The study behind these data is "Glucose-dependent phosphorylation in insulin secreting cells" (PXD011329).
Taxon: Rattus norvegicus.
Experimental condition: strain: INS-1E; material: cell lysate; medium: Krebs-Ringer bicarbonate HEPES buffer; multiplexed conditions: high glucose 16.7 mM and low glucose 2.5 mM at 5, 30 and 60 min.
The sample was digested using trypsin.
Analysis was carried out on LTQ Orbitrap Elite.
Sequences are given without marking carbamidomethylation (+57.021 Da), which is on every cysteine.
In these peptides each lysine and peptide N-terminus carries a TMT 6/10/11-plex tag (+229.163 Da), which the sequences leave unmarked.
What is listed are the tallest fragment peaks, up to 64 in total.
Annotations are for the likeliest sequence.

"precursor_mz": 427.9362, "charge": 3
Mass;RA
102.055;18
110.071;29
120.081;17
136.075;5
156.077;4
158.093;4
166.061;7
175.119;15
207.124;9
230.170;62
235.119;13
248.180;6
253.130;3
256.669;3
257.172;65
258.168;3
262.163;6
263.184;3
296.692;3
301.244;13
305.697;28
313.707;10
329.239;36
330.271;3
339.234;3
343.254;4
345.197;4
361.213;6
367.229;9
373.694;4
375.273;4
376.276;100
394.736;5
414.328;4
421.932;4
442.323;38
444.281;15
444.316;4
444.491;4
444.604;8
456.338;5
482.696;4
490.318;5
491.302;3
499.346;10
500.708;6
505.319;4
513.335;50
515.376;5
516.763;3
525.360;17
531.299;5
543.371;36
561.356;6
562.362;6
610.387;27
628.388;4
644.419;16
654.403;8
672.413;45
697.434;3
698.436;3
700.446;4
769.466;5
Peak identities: 102.055 = immonium E; 110.071 = immonium H; 207.124 = internal PH-28; 230.170 = intact tag; 235.119 = internal PH; 257.172 = y2(2+); 301.244 = a1; 305.697 = y3(2+); 329.239 = b1; 361.213 = y4-18(2+); 376.276 = y1; 414.328 = a2; 421.932 = p-18(3+); 442.323 = b2; 513.335 = y2; 515.376 = a3; 525.360 = b3-18; 543.371 = b3; 610.387 = y3; 644.419 = a4; 654.403 = b4-18; 672.413 = b4; 769.466 = b5
ID: VITEPHK [0.99]
Chemical formula: C53[13C]8H102N12[15N]2O15
Calculated mass: 1280.7858 Da
Matched intensity: 74%
Bond coverage: 6 of 6
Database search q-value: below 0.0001
Stretches of unproven order: none